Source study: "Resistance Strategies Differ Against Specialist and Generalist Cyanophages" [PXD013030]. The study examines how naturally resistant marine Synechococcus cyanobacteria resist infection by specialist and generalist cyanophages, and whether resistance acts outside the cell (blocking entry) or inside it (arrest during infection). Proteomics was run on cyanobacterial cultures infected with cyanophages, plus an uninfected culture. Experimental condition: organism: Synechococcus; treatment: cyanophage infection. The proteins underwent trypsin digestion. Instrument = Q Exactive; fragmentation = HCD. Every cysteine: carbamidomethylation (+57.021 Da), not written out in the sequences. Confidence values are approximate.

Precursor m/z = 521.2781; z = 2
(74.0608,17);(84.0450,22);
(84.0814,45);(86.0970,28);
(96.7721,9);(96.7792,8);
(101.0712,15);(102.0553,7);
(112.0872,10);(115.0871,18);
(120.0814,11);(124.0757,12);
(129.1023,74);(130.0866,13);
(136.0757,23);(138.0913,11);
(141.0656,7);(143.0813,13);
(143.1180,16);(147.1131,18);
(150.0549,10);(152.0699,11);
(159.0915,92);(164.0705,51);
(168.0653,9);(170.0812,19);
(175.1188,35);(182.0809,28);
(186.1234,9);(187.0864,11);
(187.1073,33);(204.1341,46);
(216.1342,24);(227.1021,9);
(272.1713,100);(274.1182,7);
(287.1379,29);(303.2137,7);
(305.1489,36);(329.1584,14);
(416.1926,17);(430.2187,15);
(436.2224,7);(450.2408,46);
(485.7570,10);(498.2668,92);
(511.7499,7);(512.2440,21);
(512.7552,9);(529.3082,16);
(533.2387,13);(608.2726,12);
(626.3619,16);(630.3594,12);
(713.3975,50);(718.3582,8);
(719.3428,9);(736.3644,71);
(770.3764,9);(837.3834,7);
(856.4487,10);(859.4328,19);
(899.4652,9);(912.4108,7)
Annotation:
ion	m/z
y1	175.12
y2	272.17
y4	498.27
y5	626.36
y6	713.40
y7	899.47
y7²⁺	450.24
y8²⁺	485.76
b2	143.08
b3	329.16
b4	416.19
b7	770.38
a2	115.09
Imm-E-H2O	84.05
Imm-K-NH3	84.08
Imm-E	102.06
Imm-R-NH3	112.09
Imm-W	159.09
ID: AAWSKPEPR, almost certain
Precursor error: +1.3 ppm
Matched intensity: 42%
Bonds covered: 7 of 8
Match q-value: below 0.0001